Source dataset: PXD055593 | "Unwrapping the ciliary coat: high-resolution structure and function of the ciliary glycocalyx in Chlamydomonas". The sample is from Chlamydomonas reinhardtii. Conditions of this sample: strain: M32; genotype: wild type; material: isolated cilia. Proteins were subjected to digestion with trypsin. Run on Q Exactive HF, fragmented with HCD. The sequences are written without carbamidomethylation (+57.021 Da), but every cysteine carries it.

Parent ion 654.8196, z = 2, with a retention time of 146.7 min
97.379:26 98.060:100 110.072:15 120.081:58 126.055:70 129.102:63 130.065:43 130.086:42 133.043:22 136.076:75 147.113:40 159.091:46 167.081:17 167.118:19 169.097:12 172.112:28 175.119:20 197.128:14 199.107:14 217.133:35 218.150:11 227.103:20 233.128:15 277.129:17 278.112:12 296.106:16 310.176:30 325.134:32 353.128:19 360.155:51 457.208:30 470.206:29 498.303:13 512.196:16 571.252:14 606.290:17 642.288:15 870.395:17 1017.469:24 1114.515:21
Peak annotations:
  147.113 y(1) +K
  310.176 y(2) +Y
  470.206 y(3) +C
  571.252 y(4) +T
  642.288 y(5) +A
  870.395 y(7) +DL
  1017.469 y(8) +F
  1114.515 y(9) +P
  606.290 y(10)++ +P
  129.102 y(1)-H2O
  130.086 y(1)-NH3
  167.118 a(2)
  360.155 PFD internal
  457.208 PPFD internal
  120.081 imm F
  133.043 imm C(cam)
  136.076 imm Y
Shortlist:
1. PPPFDLATCYK: 99%
Mods: only the fixed ones; Precursor mass error: +2.0 ppm; Intensity explained: 48%; Bonds covered: 9 of 10; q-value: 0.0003; Taxon: Chlamydomonas reinhardtii; Precursor neutral mass: 1307.625 Da; Peptide ends: one end was not made by the enzyme; Stretches of unproven order: D5-L6